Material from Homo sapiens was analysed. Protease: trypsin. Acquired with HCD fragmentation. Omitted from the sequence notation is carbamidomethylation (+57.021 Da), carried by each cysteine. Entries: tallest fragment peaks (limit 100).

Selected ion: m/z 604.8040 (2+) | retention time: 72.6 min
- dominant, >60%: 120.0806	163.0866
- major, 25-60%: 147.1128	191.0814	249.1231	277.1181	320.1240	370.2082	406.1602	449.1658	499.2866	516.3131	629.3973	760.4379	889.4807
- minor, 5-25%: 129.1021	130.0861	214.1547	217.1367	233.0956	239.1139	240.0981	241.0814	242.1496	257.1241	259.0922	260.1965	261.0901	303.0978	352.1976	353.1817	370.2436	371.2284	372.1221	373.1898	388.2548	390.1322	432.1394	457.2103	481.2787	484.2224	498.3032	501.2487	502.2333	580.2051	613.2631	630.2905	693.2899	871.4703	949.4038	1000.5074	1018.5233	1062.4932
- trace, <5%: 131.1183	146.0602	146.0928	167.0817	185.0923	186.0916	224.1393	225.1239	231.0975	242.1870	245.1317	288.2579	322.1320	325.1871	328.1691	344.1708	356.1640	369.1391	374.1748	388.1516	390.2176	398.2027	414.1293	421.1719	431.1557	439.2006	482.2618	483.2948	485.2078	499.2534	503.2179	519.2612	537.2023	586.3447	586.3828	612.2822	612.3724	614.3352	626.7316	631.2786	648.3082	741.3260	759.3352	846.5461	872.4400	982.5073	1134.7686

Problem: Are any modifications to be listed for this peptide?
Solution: Yes, the peptide is modified: carbamylation on the N-terminus.

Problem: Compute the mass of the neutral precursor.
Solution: Take the m/z, subtract 1.00728, multiply what remains by 2, and you get 1207.593 Da.

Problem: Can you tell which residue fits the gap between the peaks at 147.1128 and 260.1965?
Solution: Here the gap is 113.0837, a match for leucine or isoleucine (L/I) with its residue mass of 113.0841.

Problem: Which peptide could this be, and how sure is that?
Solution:
1. [Carbamyl]-FEEMIQQIK | confident

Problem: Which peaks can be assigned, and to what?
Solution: 120.0806: imm. F, 129.1021: y1-H2O+, 130.0861: y1-NH3+, 147.1128: y1+, 163.0866: a1+, 191.0814: b1+, 214.1547: IQ-CO internal, 217.1367: MI-CO internal, 231.0975: EE-CO internal, 233.0956: EM-CO internal, 241.0814: EE-H2O internal, 242.1496: IQ internal, 242.1870: y2-H2O+, 245.1317: MI internal, 257.1241: QQ internal, 259.0922: EE internal, 260.1965: y2+, 261.0901: EM internal, 320.1240: b2+, 356.1640: EMI-H2O internal, 370.2082: IQQ internal, 370.2436: y3-H2O+, 371.2284: y3-NH3+, 372.1221: EEM-H2O internal, 373.1898: MIQ internal, 374.1748: EMI internal, 388.2548: y3+, 390.1322: EEM internal, 421.1719: a3+, 431.1557: b3-H2O+, 449.1658: b3+, 483.2948: IQQI internal, 498.3032: y4-H2O+, 499.2866: y4-NH3+, 501.2487: y8-NH3++, 502.2333: EMIQ internal, 503.2179: EEMI internal, 516.3131: y4+, 580.2051: b4+, 612.3724: y5-NH3+, 629.3973: y5+, 693.2899: b5+, 760.4379: y6+, 871.4703: y7-H2O+, 889.4807: y7+, 949.4038: b7+, 1000.5074: y8-H2O+, 1018.5233: y8+, 1062.4932: b8+

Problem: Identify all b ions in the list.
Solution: b1, b2, b3, b4, b5, b7 and b8.

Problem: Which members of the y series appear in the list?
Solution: y1, y2, y3, y4, y5, y6, y7 and y8.